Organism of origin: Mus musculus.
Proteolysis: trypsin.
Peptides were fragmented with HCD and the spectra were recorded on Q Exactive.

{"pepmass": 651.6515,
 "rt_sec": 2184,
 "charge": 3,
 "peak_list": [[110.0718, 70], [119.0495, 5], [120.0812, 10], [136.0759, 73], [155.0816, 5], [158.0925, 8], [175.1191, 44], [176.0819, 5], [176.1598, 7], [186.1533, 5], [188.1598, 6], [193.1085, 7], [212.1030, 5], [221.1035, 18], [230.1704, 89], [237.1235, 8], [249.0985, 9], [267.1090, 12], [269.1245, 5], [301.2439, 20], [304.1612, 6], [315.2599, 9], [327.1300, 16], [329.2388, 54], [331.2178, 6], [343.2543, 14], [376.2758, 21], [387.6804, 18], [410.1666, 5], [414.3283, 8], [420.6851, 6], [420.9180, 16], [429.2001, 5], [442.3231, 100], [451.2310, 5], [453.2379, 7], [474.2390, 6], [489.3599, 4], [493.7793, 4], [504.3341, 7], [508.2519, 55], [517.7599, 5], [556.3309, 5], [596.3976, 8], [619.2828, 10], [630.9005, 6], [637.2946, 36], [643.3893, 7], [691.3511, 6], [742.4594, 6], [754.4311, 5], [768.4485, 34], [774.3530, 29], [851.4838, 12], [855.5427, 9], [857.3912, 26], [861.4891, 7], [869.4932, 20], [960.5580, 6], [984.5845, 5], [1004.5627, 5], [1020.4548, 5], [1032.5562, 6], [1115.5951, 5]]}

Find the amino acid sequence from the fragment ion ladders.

Taking the precursor at m/z 651.6515 with its charge of 3+, we get a neutral mass of 1951.933 Da.

Beginning at water plus a proton (19.018), read the y ions from the C-terminus:
y1 175.1191: +156.1013 = R
y2 304.1612: +129.0421 = E
y3 451.2310: +147.0698 = F
y4 508.2519: +57.0209 = G
y5 637.2946: +129.0427 = E
y6 774.3530: +137.0584 = H
Spacing between the final y ion and MH+: 1178.59 = a stretch of undetermined residues

We read the b series from the N-terminus, starting from a proton (1.007):
b1 329.2388: +328.2315 = V with the terminal +229.16
b2 442.3231: +113.0843 = L/I
b4 596.3976: +154.0745 = a gap, perhaps G + P
b6 768.4485: +172.0509 = a gap, perhaps D + G
b7 869.4932: +101.0447 = T
b8 1032.5562: +163.0630 = Y

The complement of y 774.3530 lies 147.04 from b 1032.5562: M(+15.99)

Reading, N- to C-terminus: [+229.1629]-VL(154.0745 Da)(172.0509 Da)TYM[+15.9949]HEGFER (unresolved stretches are given as masses). I and L are not distinguished.

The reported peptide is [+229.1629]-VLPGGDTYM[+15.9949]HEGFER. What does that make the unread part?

The gap of 154.0745 is PG, calculated 154.074.
The gap of 172.0509 is GD, calculated 172.048.
The peptide's calculated mass is 1951.930 Da.

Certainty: 0.99
Peak annotations:
b2	442.3231
whole tag	230.1704
imm Y	136.0759
imm H	110.0718
y4	508.2519
b1	329.2388
y1	175.1191
y5	637.2946
b6	768.4485
y6	774.3530
y7-CH4SO	857.3912
a1	301.2439
b7	869.4932
y6^2+	387.6804
int(PGGD)	327.1300
b7-H2O	851.4838
int(HE)	267.1090
y5-H2O	619.2828
imm F	120.0812
int(HE-H2O)	249.0985
a2	414.3283
b4	596.3976
y1-NH3	158.0925
b8	1032.5562
y2	304.1612
int(PG)	155.0816
a8	1004.5627
y3	451.2310
b9-CH4SO	1115.5951
y8-CH4SO	1020.4548
int(PGG)	212.1030